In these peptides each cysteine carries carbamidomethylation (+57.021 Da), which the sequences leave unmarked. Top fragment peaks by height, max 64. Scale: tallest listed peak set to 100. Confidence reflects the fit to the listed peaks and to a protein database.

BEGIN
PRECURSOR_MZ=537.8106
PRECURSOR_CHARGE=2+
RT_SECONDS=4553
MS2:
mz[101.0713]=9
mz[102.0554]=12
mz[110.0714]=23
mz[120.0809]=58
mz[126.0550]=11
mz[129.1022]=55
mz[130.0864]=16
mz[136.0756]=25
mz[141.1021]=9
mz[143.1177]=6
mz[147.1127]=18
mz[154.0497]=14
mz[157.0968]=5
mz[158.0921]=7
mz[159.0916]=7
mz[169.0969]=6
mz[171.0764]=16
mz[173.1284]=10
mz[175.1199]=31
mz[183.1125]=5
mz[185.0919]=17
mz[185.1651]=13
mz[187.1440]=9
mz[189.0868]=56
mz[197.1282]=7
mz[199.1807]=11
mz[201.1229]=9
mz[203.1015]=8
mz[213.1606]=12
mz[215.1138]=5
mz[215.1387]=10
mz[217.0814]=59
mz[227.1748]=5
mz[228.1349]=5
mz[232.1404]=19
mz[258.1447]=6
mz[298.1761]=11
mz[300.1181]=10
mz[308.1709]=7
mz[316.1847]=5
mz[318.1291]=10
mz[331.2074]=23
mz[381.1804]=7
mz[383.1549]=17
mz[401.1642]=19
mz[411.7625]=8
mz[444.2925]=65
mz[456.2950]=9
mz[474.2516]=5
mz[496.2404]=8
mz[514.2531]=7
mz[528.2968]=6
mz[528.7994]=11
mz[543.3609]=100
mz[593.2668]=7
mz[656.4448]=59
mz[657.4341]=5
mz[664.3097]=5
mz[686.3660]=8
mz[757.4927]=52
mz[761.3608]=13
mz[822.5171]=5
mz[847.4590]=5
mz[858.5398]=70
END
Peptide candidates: {"SETTLVLVGR": 0.99}
Modified residues: none | Calculated monoisotopic mass: 1073.6081 Da | Matched intensity: 66% | Cleavages seen: 8 of 9 | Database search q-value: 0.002 | Organism: Mus musculus | Precursor neutral mass: 1073.607 Da | Peptide ends: one end was not made by the enzyme
Explained peaks:
m/z 102.0554: immonium E
m/z 129.1022: VG-CO internal
m/z 157.0968: VG internal
m/z 158.0921: y1-NH3+
m/z 175.1199: y1+
m/z 185.0919: TT-H2O internal
m/z 185.1651: LV-CO internal
m/z 187.1440: TL-CO internal
m/z 189.0868: a2+
m/z 197.1282: TL-H2O internal
m/z 203.1015: TT internal
m/z 213.1606: LV internal
m/z 215.1138: y2-NH3+
m/z 215.1387: TL internal
m/z 217.0814: b2+
m/z 232.1404: y2+
m/z 298.1761: TTL-H2O internal
m/z 300.1181: b3-H2O+
m/z 316.1847: TTL internal
m/z 318.1291: b3+
m/z 331.2074: y3+
m/z 401.1642: b4-H2O+
m/z 444.2925: y4+
m/z 514.2531: b5-H2O+
m/z 543.3609: y5+
m/z 656.4448: y6+
m/z 757.4927: y7+
m/z 858.5398: y8+

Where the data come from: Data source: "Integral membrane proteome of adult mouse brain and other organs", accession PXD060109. In terms of species, the sample is from Mus musculus. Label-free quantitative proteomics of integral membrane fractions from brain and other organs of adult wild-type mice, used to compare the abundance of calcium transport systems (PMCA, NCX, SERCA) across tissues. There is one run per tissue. The sample: genotype: wild type; material: lung; extract: integral membrane fraction (carbonate-extracted); time: adult. The protease used was trypsin.